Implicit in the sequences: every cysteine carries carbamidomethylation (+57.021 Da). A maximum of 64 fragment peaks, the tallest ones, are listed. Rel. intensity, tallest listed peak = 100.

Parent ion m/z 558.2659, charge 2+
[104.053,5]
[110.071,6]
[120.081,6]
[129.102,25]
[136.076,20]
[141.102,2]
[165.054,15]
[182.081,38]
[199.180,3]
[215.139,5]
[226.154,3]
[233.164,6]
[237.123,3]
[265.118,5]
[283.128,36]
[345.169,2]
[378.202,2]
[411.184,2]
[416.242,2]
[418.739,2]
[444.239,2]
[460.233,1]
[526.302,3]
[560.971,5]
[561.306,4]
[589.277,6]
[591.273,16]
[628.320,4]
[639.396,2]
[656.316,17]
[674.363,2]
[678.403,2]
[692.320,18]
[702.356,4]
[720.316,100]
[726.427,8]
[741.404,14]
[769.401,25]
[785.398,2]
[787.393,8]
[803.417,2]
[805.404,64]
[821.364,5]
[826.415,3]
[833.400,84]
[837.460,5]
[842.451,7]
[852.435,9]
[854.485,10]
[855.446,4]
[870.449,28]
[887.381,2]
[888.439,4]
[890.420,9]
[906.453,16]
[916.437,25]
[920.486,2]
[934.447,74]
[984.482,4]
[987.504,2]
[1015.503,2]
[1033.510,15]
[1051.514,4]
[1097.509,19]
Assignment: MGRVM[Oxidation]ELTY
Probability correct: 98%
Modified residues: oxidation on M5
Precursor error: +1.9 ppm
Share of listed intensity explained: 71%
Backbone bonds with an ion: 7 of 8
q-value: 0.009
From protein: Macrophage-expressed gene 1 protein (MPEG1, Q2M385)
Location: 59-67
Precursor neutral mass: 1114.517 Da
Peak identities: {"immonium M": 104.053, "immonium Y": 136.076, "y1": 182.081, "internal LT": 215.139, "y2-H2O": 265.118, "y2": 283.128, "b3": 345.169, "y3-H2O": 378.202, "a4": 416.242, "b4": 444.239, "internal GRVM[Oxidation]": 460.233, "b5": 591.273, "b6-CH4SO": 656.316, "a6": 692.320, "b6": 720.316, "b7-CH4SO": 769.401, "a7": 805.404, "b7": 833.400, "b8-CH4SO": 870.449, "a8": 906.453, "b8-H2O": 916.437, "y8-CH4SO": 920.486, "b8": 934.447, "y8": 984.482}

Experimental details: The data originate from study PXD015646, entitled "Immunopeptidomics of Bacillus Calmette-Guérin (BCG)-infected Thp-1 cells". Recorded for this sample: organism: Homo sapiens infected with Mycobacterium bovis BCG; strain: THP-1; material: macrophage-like cells (PMA-differentiated); treatment: infection with BCG-GFP; extract: HLA class I-bound peptides (W6/32 immunoprecipitation); fraction: pooled even HPLC fractions. Data were acquired on peptides that had not been treated with a protease. Run on Orbitrap Fusion Lumos.